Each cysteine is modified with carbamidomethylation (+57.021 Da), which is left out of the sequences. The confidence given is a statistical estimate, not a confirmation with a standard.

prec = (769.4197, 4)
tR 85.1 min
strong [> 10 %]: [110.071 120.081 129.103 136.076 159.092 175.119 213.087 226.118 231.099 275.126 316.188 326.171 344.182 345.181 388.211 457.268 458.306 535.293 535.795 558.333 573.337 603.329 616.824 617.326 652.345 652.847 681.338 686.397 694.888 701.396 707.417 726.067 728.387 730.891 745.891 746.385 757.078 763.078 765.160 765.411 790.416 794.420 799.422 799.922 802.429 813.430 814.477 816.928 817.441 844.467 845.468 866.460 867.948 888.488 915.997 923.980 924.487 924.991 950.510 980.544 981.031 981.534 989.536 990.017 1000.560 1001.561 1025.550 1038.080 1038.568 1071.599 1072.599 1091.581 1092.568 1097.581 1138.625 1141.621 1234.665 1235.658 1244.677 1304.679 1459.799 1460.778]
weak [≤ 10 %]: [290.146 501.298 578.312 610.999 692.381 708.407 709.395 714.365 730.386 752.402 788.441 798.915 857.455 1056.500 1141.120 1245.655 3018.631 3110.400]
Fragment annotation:
- 110.071: H immonium
- 120.081: F immonium
- 136.076: Y immonium
- 175.119: y1
- 501.298: internal-HILH
- 558.333: y5
- 610.999: y16 3+
- 681.338: b5
- 686.397: y6
- 694.888: y12 2+
- 752.402: y13 2+
- 765.160: precursor-NH3 4+
- 765.411: precursor-NH3 4+ isotope
- 794.420: b6
- 816.928: y14 2+
- 857.455: y15-H2O 2+
- 866.460: y15 2+
- 888.488: y8
- 915.997: y16 2+
- 950.510: b8
- 981.031: y17-NH3 2+
- 981.534: y17-NH3 2+ isotope
- 989.536: y17 2+
- 1025.550: y9
- 1091.581: y19 2+
- 1097.581: b9
- 1138.625: y10
- 1141.120: y20 2+
- 1141.621: y20 2+ isotope
Rank 1: KYFNQIVGFFVVEDHILHTTQGLVNR [0.90]
PTMs: none; Formula: C143H216N38O38; Precursor error: +11.7 ppm; Intensity explained: 30%; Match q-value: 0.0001; Protein's organism: Mus musculus; Neutral mass: 3073.650 Da

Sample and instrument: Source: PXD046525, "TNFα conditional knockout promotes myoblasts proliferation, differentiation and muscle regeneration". Sample from Mus musculus. Sample details: material: primary myoblasts; genotype: floxed control (Tnf flox); time: 2 days differentiation; extract: nuclear protein fraction. Proteins were proteolysed with trypsin. These are HCD spectra acquired on Orbitrap Exploris 480.